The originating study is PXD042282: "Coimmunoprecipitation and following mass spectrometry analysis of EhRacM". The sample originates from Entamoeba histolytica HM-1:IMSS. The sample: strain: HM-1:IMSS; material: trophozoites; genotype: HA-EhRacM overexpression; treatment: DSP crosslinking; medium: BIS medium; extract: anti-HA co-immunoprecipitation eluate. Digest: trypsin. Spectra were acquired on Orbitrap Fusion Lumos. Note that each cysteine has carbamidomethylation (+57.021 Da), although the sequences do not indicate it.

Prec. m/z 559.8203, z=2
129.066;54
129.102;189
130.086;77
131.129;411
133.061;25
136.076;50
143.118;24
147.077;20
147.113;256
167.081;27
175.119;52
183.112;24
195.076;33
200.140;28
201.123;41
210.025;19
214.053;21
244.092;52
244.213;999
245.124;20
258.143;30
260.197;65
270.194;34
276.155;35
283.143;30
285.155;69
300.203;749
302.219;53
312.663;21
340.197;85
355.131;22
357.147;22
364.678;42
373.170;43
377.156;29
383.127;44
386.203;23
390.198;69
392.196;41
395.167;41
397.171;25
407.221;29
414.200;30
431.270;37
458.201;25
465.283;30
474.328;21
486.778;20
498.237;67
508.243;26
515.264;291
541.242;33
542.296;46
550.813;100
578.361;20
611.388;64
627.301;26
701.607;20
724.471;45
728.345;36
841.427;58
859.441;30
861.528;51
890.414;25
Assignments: 147.11 (y1), 260.20 (y2), 474.33 (y4), 611.39 (y5), 724.47 (y6), 861.53 (y7), 431.27 (y7^2), 395.17 (b3), 859.44 (b7), 129.10 (y1-H2O), 130.09 (y1-NH3), 377.16 (b3-H2O), 627.30 (b5-H2O), 728.35 (b6-H2O), 364.68 (b6-H2O^2), 841.43 (b7-H2O), 550.81 (precursor-H2O^2), 465.28 (internal LHTI)
Call: EQHLHTIIK (very high)
PTMs: none
Intensity explained: 23%
Measured neutral mass: 1117.626 Da
Residues the ladder does not order: E1-Q2, T6-I7